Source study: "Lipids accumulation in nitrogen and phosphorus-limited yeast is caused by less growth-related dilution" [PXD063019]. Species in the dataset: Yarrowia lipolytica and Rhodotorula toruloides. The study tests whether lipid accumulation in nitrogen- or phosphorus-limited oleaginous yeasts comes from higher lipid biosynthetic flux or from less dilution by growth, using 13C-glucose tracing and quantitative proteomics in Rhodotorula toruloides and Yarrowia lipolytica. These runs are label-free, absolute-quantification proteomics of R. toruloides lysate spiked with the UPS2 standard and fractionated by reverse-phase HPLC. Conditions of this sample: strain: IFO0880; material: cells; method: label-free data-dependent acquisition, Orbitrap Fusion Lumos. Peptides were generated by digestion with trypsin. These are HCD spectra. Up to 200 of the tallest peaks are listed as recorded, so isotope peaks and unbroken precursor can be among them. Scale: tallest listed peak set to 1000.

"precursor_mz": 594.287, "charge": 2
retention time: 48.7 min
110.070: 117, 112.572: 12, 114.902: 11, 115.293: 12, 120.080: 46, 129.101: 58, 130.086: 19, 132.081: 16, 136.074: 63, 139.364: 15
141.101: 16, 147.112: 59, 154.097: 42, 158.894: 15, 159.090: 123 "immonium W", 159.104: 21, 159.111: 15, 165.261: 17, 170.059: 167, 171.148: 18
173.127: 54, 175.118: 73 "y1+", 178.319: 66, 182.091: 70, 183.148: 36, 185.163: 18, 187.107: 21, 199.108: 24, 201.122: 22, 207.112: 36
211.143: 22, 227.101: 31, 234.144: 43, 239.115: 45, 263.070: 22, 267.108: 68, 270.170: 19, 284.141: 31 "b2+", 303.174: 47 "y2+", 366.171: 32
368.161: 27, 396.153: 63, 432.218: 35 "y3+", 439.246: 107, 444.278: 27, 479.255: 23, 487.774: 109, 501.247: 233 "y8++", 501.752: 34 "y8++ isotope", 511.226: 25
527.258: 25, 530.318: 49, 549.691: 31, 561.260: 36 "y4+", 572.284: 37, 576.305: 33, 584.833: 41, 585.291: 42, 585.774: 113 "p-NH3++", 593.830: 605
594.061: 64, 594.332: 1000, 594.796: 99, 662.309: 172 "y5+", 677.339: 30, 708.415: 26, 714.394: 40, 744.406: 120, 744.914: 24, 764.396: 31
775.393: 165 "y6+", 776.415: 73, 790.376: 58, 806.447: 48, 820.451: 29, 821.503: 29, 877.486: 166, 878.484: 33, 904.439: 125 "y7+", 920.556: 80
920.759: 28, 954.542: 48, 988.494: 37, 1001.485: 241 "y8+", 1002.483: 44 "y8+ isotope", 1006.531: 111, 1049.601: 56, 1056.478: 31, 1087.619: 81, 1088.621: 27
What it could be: {"WPELTEEQR": "99%"}
Mods: none | Monoisotopic mass: 1186.5619 Da | Share of listed intensity explained: 23% | Order not shown by the fragments: none